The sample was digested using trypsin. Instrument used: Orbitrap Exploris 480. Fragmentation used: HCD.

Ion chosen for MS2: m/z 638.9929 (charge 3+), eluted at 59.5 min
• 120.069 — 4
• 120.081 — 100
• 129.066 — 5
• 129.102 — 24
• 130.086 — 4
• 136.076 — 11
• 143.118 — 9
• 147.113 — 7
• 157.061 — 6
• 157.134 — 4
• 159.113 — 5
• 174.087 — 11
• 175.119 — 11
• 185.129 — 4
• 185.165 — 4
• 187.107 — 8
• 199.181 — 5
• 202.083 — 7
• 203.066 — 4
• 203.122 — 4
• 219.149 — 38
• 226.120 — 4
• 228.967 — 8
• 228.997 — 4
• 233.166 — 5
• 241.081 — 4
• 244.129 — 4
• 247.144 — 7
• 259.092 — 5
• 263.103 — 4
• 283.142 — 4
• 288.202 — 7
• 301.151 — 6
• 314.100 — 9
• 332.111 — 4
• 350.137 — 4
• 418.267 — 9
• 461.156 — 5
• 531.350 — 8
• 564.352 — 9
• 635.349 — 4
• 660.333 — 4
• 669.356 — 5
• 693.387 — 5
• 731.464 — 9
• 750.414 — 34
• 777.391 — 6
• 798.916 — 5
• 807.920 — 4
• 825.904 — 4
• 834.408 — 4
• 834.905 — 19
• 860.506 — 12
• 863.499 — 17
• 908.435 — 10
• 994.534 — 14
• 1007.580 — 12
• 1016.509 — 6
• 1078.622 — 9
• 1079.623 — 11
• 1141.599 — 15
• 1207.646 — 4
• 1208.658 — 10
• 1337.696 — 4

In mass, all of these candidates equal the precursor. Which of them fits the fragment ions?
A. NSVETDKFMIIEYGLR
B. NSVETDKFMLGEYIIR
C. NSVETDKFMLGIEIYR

B: NSVETDKFMLGEYIIR. Totals of matched b and y ions: 10 for A, 12 for B and 10 for C.

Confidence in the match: very high, 99%
Marked peaks: 175.12 = y1; 288.20 = y2; 564.35 = y4; 693.39 = y5; 750.41 = y6; 863.50 = y7; 994.53 = y8; 1141.60 = y9; 635.35 = y10++; 807.92 = y13++; 202.08 = b2; 301.15 = b3; 798.92 = y13-H2O++; 283.14 = b3-H2O; 174.09 = a2; 159.11 = internal SV-CO; 187.11 = internal SV; 244.13 = internal DK; 350.14 = internal GEY; 120.08 = imm(F); 136.08 = imm(Y)